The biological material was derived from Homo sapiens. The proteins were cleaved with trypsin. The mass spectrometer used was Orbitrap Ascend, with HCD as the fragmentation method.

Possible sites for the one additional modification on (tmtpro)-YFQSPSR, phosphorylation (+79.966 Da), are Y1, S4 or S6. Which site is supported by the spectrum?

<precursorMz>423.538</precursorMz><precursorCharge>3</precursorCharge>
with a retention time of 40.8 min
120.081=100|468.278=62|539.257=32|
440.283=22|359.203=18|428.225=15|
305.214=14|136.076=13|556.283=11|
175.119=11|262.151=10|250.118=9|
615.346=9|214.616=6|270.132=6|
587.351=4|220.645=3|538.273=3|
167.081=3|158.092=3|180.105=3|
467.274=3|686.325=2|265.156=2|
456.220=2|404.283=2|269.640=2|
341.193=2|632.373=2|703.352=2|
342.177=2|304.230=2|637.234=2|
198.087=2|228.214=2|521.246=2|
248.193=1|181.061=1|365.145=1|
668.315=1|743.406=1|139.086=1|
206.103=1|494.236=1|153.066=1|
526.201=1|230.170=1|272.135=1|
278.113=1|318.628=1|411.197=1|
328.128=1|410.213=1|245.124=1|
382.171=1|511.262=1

The residue carrying it is S4: (tmtpro)-YFQS(ph)PSR. The assignment to S4 agrees with y3^2 at 180.105, y2 at 262.151 and y3 at 359.203, while the assignment to S6 does not. The site that agrees with b1 at 468.278, b2 at 615.346 and b3 at 743.406 is S4 and not Y1.

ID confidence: very strong
Fragment matches: 120.08 [immonium F]; 136.08 [immonium Y]; 158.09 [y1-NH3]; 175.12 [y1]; 180.11 [y3^2]; 214.62 [y4-H3PO4^2]; 245.12 [y2-NH3]; 262.15 [y2]; 305.21 [whole tag]; 318.63 [y5-H2O^2]; 341.19 [y3-H2O]; 342.18 [y3-NH3]; 359.20 [y3]; 428.23 [y4-H3PO4]; 440.28 [a1]; 468.28 [b1]; 526.20 [y4]; 556.28 [y5-H3PO4]; 587.35 [a2]; 615.35 [b2]; 637.23 [y5-NH3]; 703.35 [y6-H3PO4]; 743.41 [b3]